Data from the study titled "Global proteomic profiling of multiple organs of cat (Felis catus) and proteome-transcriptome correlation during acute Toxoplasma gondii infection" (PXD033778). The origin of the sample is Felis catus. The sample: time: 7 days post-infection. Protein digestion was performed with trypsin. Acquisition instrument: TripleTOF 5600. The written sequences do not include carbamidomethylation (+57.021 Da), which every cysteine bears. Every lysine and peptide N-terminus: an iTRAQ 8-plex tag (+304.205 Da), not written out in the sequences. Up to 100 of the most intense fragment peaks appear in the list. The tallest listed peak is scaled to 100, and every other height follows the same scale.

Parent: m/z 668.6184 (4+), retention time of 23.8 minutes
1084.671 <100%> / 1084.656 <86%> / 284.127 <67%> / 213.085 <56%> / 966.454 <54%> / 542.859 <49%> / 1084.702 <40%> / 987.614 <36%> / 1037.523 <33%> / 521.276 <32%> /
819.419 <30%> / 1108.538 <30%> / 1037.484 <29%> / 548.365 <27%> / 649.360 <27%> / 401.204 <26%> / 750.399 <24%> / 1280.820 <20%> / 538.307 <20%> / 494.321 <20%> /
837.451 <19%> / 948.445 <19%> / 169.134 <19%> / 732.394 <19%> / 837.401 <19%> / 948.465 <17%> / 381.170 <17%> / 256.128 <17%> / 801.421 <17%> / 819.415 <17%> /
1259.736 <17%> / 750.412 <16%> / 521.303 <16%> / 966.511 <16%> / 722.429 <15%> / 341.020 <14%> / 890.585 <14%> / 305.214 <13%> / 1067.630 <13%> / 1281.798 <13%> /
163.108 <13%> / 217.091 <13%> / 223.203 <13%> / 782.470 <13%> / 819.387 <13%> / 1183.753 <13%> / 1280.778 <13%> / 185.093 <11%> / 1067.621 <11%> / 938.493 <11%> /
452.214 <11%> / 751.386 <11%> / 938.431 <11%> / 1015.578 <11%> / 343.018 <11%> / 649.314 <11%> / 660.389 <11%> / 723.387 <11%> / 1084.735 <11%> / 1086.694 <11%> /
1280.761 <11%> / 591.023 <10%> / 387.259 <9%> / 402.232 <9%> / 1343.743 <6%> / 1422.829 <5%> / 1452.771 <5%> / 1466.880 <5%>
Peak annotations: 1084.67 [y(7)]; 284.13 [int APD]; 966.45 [b(6)]; 987.61 [y(6)]; 1037.52 [b(7)]; 1108.54 [b(8)]; 548.37 [y(2)]; 649.36 [b(3)]; 750.40 [b(4)]; 494.32 [y(6) 2+]; 732.39 [b(4)-H2O]; 948.47 [b(6)-H2O]; 819.42 [b(5)-H2O]; 890.59 [y(5)]; 305.21 [tag ion]; 1067.63 [y(7)-NH3]; 782.47 [y(12) 2+]; 1183.75 [y(8)]; 1280.78 [y(9)]; 1466.88 [y(11)]
Likeliest peptide: TDQTSEAAPDAPVPPSVRPK
How sure: very strong
Mods: only the fixed ones
Formula: C102[13C]14H191N31[15N]2O38
Theoretical neutral mass: 2670.4438 Da
Share of listed intensity explained: 39%
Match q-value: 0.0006
From protein: UBC core domain-containing protein (UBE2O, A0ABI7XMN2)
Organism: Felis catus
Residues whose order the peaks leave open: T1-Q3, S5-E6, D10-A11, S16-R18, P19-K20